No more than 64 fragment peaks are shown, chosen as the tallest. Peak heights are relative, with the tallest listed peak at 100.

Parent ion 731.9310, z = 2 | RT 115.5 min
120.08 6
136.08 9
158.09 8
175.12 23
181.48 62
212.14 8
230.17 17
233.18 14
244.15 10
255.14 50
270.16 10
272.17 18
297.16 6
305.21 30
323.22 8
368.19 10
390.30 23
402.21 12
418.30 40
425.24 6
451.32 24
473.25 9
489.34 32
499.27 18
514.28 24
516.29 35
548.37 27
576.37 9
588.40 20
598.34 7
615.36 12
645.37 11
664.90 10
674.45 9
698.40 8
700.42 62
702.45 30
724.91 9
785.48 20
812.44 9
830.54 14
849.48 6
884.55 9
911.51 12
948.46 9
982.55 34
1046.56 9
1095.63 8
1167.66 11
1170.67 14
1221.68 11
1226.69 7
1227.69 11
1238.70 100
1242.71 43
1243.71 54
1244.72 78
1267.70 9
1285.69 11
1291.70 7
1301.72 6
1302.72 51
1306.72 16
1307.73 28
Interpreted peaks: 175.12 is y1 +R; 645.37 is y6; 418.30 is b1 +(+304.21)-L; 489.34 is b2 +A; 576.37 is b3 +S; 158.09 is y1-NH3; 514.28 is y10-H2O 2+; 390.30 is a1; 548.37 is a3; 305.21 is tag ion
Best hit: (+304.21)-LASIEQATGIR
Confidence: 90%
Mods: a TMTpro tag on the N-terminus; Theoretical neutral mass: 1461.8476 Da; Precursor mass error: -0.1 ppm; Intensity explained: 17%; Bonds covered: 5 of 10; Source protein: Methionine synthase (Mtr, A6H5Y3); Protein positions: 1180-1190; Precursor neutral mass: 1461.847 Da; Order taken from the database: I4-E5, Q6-I10

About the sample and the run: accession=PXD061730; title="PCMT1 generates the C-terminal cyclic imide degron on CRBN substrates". The study covers Homo sapiens and Mus musculus. The sample: run type: fraction series; material: hippocampus; tmt channels: wild type and Crbn knockout mice (4 each); fraction: 14. Digestion of the proteins employed trypsin. Instrument: Orbitrap Eclipse (fragmentation by HCD).